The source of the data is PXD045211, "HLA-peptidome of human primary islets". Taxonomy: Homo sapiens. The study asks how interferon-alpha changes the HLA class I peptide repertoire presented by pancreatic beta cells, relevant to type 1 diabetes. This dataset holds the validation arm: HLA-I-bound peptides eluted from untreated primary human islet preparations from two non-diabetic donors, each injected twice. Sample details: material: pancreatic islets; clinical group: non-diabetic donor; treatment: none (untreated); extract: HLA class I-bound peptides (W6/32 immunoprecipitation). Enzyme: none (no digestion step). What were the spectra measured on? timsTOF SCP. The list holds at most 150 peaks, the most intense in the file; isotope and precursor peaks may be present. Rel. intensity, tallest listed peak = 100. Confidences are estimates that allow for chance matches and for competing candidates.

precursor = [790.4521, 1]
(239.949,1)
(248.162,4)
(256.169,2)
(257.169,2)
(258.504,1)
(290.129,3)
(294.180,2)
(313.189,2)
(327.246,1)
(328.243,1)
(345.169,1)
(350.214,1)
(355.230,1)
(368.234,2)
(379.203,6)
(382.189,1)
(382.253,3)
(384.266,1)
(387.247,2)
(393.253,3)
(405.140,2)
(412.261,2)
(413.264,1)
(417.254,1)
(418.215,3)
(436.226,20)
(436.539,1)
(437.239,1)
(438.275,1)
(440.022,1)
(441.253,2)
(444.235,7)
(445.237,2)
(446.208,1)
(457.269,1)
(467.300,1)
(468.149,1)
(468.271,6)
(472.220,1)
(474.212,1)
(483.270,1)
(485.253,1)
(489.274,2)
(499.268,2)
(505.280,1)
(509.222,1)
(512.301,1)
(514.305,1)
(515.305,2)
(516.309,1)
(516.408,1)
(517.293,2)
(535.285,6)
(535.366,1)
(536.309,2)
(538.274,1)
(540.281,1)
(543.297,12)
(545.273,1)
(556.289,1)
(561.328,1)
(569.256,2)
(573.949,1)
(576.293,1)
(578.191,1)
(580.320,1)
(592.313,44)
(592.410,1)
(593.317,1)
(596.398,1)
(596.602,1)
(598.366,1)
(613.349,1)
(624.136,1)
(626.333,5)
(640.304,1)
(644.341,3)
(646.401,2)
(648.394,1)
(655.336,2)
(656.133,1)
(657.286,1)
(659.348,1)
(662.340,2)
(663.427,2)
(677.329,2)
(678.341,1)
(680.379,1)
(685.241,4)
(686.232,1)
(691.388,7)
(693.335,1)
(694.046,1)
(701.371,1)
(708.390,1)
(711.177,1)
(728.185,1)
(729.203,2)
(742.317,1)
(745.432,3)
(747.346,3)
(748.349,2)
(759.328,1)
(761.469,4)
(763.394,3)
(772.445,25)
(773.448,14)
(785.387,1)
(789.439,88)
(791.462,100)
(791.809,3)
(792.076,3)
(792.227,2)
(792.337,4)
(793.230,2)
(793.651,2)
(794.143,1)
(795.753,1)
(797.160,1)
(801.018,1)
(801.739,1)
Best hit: VVGVGMTK
Confidence: near certain
Also possible: none close
Mods: none | Chemical formula: C34H63N9O10S | Calculated mass: 789.4419 Da | Mass error: +3.7 ppm | Matched intensity: 33% | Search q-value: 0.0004 | Protein: Sterol carrier protein 2 (SCP2, P22307) | Residues: 16-23 | Taxon: Homo sapiens | Observed mass: 789.445 Da | Order not fixed by the main ion series: none
Assigned peaks: 592.313 y6, 772.445 parent-18, 436.226 y4, 773.448 parent-18 13C, 543.297 b6, 691.388 y7, 379.203 y3, 535.285 y5, 626.333 b7-18, 248.162 y2, 644.341 b7, 418.215 y4-18, 517.293 y5-18, 313.189 internal VGVG, 256.169 b3, 515.305 a6, 412.261 b5, 327.246 a4, 355.230 b4, 384.266 a5, 516.309 a6 13C, 593.317 y6 13C